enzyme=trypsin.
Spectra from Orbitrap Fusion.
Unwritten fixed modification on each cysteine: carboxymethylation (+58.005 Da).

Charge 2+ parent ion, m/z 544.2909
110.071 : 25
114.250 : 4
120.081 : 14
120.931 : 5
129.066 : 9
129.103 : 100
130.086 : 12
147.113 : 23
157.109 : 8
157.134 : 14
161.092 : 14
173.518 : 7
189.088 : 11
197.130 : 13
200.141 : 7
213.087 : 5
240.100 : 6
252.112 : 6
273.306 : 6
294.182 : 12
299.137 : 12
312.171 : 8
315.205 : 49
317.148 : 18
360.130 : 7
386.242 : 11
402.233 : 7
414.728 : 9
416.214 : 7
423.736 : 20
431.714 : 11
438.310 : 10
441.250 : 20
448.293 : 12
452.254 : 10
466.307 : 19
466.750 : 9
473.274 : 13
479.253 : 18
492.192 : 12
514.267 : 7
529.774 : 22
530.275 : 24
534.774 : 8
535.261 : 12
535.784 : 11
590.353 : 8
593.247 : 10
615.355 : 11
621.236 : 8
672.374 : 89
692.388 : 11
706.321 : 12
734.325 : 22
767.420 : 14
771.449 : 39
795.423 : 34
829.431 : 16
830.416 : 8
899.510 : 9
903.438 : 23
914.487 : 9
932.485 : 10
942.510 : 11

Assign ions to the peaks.
y1 +K at 147.113, y3 +PA at 315.205, y4 +A at 386.242, y5 +S at 473.274, y7 +AA at 615.355, y8 +G at 672.374, y9 +V at 771.449, y10 +Q at 899.510, b2 +TS at 189.088, b3 +Q at 317.148, b4 +V at 416.214, y1-H2O at 129.103, y1-NH3 at 130.086, y2-H2O at 200.141, y10-H2O(2+) at 441.250, b3-H2O at 299.137, a2 at 161.092, parent-NH3(2+) at 535.784

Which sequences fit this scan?
TSQVGAASAPAK
P(correct): 99%